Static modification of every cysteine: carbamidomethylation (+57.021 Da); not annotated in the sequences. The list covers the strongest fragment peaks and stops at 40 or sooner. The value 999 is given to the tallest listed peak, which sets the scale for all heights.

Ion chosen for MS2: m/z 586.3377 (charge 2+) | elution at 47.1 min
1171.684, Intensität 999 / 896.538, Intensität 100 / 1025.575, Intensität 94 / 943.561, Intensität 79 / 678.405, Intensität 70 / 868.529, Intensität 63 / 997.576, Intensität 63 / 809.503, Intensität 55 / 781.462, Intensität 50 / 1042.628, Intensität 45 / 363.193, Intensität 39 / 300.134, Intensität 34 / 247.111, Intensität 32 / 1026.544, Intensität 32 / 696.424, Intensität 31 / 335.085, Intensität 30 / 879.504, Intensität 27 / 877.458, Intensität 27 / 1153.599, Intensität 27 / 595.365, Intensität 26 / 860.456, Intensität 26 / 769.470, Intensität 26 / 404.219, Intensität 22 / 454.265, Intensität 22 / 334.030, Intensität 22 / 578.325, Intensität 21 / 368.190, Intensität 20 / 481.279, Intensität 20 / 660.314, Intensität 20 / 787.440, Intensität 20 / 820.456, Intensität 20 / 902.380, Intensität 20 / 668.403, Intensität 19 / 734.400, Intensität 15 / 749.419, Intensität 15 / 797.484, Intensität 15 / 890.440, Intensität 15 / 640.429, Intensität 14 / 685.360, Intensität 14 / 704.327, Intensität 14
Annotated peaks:
  363.193 y3 +SEK
  943.561 y8
  595.365 b5
  696.424 b6 +T
  809.503 b7 +L
  896.538 b8 +S
  1025.575 b9 +E
  769.470 y7-H2O
  368.190 b3-NH3
  578.325 b5-NH3
  678.405 b6-H2O
  879.504 b8-NH3
  997.576 a9
  1171.684 prec
Best hit: LDRPLTLSEK 0.99
Chemical formula: C51H90N14O17; Error: +0.0 ppm; Matched intensity: 72%; Cleavages seen: 6 of 9; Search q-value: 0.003

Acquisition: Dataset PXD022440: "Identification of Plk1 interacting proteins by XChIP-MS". Sample from Xenopus laevis. Experimental condition: material: chromatin immunoprecipitate from sperm nuclei replicated in egg extract; extract: formaldehyde cross-linked chromatin immunoprecipitation, in-gel tryptic digest. Digestion: trypsin. Acquisition instrument: TripleTOF 4600.